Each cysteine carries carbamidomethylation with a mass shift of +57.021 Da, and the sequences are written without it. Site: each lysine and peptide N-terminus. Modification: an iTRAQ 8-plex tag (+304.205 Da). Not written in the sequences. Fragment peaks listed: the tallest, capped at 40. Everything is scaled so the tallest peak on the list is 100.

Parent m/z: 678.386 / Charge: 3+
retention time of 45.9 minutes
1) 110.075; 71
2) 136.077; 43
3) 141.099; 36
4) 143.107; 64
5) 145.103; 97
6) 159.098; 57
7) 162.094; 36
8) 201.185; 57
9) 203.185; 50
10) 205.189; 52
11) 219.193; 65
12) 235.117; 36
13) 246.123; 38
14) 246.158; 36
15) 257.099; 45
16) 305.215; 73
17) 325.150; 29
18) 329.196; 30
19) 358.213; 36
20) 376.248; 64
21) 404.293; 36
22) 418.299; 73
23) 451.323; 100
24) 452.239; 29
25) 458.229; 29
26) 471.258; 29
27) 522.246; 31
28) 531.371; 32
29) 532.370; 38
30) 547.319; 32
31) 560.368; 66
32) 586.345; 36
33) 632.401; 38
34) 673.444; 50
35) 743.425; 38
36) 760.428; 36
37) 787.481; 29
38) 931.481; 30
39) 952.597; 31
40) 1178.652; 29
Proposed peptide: AALLNFDEFAVSK
Assignment confidence: 0.90
Mods: only the fixed ones
Calculated monoisotopic mass: 2032.1455 Da
Species: Felis catus
Neutral mass: 2032.136 Da
Order not shown by the fragments: A2-L3, N5-E8, F9-S12
Ion assignments:
1) 110.075; 71 n/a
2) 136.077; 43 n/a
3) 141.099; 36 n/a
4) 143.107; 64 n/a
5) 145.103; 97 n/a
6) 159.098; 57 n/a
7) 162.094; 36 n/a
8) 201.185; 57 n/a
9) 203.185; 50 n/a
10) 205.189; 52 n/a
11) 219.193; 65 n/a
12) 235.117; 36 n/a
13) 246.123; 38 n/a
14) 246.158; 36 n/a
15) 257.099; 45 n/a
16) 305.215; 73 n/a
17) 325.150; 29 n/a
18) 329.196; 30 n/a
19) 358.213; 36 n/a
20) 376.248; 64 b1
21) 404.293; 36 n/a
22) 418.299; 73 n/a
23) 451.323; 100 y1
24) 452.239; 29 n/a
25) 458.229; 29 n/a
26) 471.258; 29 n/a
27) 522.246; 31 n/a
28) 531.371; 32 n/a
29) 532.370; 38 a3
30) 547.319; 32 n/a
31) 560.368; 66 b3
32) 586.345; 36 n/a
33) 632.401; 38 n/a
34) 673.444; 50 b4
35) 743.425; 38 n/a
36) 760.428; 36 n/a
37) 787.481; 29 n/a
38) 931.481; 30 n/a
39) 952.597; 31 n/a
40) 1178.652; 29 b8

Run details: organism=Felis catus. Recorded for this sample: time: 7 days post-infection. Cleavage enzyme: trypsin. Instrument | TripleTOF 5600.